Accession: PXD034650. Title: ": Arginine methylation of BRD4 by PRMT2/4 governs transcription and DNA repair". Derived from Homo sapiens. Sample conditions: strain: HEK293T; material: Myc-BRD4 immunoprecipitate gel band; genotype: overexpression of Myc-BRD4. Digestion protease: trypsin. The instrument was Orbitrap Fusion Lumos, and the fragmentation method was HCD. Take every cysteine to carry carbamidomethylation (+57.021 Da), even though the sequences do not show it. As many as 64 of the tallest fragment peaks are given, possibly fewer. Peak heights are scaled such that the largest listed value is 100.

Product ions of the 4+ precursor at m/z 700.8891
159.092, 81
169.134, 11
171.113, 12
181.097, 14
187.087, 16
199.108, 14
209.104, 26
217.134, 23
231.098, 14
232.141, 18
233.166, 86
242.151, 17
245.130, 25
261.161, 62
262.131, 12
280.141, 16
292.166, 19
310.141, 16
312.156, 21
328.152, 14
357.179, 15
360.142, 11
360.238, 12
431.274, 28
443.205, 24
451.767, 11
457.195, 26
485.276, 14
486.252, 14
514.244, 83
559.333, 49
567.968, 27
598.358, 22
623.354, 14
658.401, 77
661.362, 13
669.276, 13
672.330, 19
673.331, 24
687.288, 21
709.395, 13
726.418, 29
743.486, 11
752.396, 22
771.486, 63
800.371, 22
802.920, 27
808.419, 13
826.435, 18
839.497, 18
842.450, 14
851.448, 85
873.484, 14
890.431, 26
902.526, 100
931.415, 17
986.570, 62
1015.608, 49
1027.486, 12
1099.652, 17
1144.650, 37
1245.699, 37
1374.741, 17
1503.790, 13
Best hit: LFLQKINELPTEETEIMIVQAKGR (confidence 99%)
PTMs: none | Calculated mass: 2799.5205 Da | Precursor mass error: +2.4 ppm | Intensity explained: 64% | Bond coverage: 17 of 23 | Protein match: Bromodomain-containing protein 4 (BRD4, O60885) | Location: 156-179 | Observed mass: 2799.527 Da
Peak labels:
159.092, 81 = unknown
169.134, 11 = unknown
171.113, 12 = PT-CO internal
181.097, 14 = PT-H2O internal
187.087, 16 = unknown
199.108, 14 = PT internal
209.104, 26 = unknown
217.134, 23 = unknown
231.098, 14 = TE internal
232.141, 18 = y2+
233.166, 86 = a2+
242.151, 17 = LQ internal
245.130, 25 = unknown
261.161, 62 = b2+
262.131, 12 = unknown
280.141, 16 = unknown
292.166, 19 = unknown
310.141, 16 = PTE-H2O internal
312.156, 21 = unknown
328.152, 14 = PTE internal
357.179, 15 = INE internal
360.142, 11 = TEE internal
360.238, 12 = y3+
431.274, 28 = y4+
443.205, 24 = unknown
451.767, 11 = y8++
457.195, 26 = PTEE internal
485.276, 14 = b4-NH3+
486.252, 14 = unknown
514.244, 83 = unknown
559.333, 49 = y5+
567.968, 27 = y15+++
598.358, 22 = unknown
623.354, 14 = y11++
658.401, 77 = y6+
661.362, 13 = unknown
669.276, 13 = unknown
672.330, 19 = unknown
673.331, 24 = unknown
687.288, 21 = PTEETE internal
709.395, 13 = unknown
726.418, 29 = unknown
743.486, 11 = b6+
752.396, 22 = y13++
771.486, 63 = y7+
800.371, 22 = unknown
802.920, 27 = y14++
808.419, 13 = unknown
826.435, 18 = unknown
839.497, 18 = unknown
842.450, 14 = y15-H2O++
851.448, 85 = y15++
873.484, 14 = unknown
890.431, 26 = unknown
902.526, 100 = y8+
931.415, 17 = unknown
986.570, 62 = b8+
1015.608, 49 = y9+
1027.486, 12 = unknown
1099.652, 17 = b9+
1144.650, 37 = y10+
1245.699, 37 = y11+
1374.741, 17 = y12+
1503.790, 13 = y13+